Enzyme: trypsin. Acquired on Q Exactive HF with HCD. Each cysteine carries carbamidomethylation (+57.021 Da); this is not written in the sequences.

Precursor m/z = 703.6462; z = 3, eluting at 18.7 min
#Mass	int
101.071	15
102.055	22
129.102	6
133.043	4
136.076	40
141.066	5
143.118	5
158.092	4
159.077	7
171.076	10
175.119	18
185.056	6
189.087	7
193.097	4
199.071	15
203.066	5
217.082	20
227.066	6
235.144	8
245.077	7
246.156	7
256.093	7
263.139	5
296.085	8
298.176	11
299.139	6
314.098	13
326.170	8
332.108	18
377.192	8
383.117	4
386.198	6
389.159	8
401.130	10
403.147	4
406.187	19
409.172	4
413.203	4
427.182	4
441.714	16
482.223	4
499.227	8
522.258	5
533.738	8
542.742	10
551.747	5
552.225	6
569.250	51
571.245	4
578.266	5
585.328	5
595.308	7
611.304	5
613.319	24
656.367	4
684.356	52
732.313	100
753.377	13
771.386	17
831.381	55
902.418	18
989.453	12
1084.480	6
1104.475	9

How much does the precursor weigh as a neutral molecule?
The calculation (m/z − 1.00728) × 3 returns 2107.917 Da.

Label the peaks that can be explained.
  175.119 y1+
  246.156 y2+
  406.187 y3+
  569.250 y4+
  732.313 y5+
  831.381 y6+
  902.418 y7+
  989.453 y8+
  1104.475 y9+
  158.092 y1-NH3+
  389.159 y3-NH3+
  552.225 y4-NH3+
  141.066 internal-SA-H2O
  159.077 internal-SA
  171.076 internal-TS-H2O
  185.056 internal-DS-H2O
  189.087 internal-TS
  199.071 internal-SE-H2O
  203.066 internal-DS
  217.082 internal-SE
  227.066 internal-ED-H2O
  235.144 internal-VY-CO
  245.077 internal-ED
  263.139 internal-VY
  314.098 internal-SED-H2O
  332.108 internal-SED
  403.147 internal-EDSA
  102.055 Imm-E
  133.043 Imm-C(cam)
  136.076 Imm-Y

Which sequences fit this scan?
{"MELNSLTSEDSAVYYCAR": "very high"}

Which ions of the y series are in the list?
y1, y2, y3, y4, y5, y6, y7, y8 and y9.